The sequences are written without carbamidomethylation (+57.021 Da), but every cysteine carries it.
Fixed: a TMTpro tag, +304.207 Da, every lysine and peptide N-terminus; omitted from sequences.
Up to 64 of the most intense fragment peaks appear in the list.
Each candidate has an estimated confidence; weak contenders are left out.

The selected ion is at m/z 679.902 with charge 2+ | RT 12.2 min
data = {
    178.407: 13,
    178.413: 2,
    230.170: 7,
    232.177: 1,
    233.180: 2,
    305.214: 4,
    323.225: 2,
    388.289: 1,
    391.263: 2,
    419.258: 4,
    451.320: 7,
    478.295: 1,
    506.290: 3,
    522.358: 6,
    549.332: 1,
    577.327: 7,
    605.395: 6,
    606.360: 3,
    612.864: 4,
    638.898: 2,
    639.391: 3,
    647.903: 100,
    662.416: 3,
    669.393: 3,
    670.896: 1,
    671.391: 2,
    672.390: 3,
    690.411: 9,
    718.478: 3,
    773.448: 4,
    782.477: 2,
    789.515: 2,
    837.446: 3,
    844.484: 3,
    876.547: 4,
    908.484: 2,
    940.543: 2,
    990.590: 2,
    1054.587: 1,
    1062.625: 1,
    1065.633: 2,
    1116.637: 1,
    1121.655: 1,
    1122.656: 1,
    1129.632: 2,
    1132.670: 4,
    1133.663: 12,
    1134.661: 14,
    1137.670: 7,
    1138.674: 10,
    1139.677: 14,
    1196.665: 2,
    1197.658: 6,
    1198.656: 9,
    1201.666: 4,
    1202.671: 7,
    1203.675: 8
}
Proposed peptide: NSALM[Oxidation]AK
Confidence: very high
Modifications: oxidation on M5
Chemical formula: C46[13C]14H105N11[15N]4O17S
Residues whose order the peaks leave open: none
Explained peaks: 451.32 y_1+, 522.36 y_2+, 669.39 y_3+, 782.48 y_4+, 940.54 y_6+, 419.26 b_1+, 506.29 b_2+, 577.33 b_3+, 690.41 b_4+, 837.45 b_5+, 908.48 b_6+, 605.40 y_3-CH4SO+, 718.48 y_4-CH4SO+, 789.52 y_5-CH4SO+, 876.55 y_6-CH4SO+, 773.45 b_5-CH4SO+, 844.48 b_6-CH4SO+, 391.26 a_1+, 478.30 a_2+, 549.33 a_3+, 662.42 a_4+, 647.90 parent-CH4SO++, 670.90 parent-H2O++, 671.39 parent-NH3++, 305.21 cleaved tag

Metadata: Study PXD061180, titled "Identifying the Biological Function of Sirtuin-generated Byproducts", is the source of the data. Source species: Homo sapiens. The study asks whether O-acetyl-ADP-ribose, a byproduct of sirtuin deacetylation, and related metabolites bind proteins. HCT116 cell lysates were treated with water or each metabolite, heated over a temperature gradient, and the soluble proteome was quantified in one TMTpro multiplex using a proteome integral solubility (PISA) assay. The runs are basic reversed-phase fractions of that single multiplex. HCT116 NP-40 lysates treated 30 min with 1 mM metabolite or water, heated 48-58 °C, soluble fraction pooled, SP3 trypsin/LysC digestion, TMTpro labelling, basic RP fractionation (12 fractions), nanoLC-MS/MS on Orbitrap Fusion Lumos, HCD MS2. Recorded for this sample: strain: HCT116; material: cell lysate; extract: soluble fraction after 48-58 °C heat gradient; multiplexed treatments: water control, O-acetyl-ADP-ribose, ADP-ribose, nicotinamide, NAD, AMP (1 mM each). The sample was digested using trypsin. Note that the data were acquired on Orbitrap Fusion Lumos with HCD fragmentation.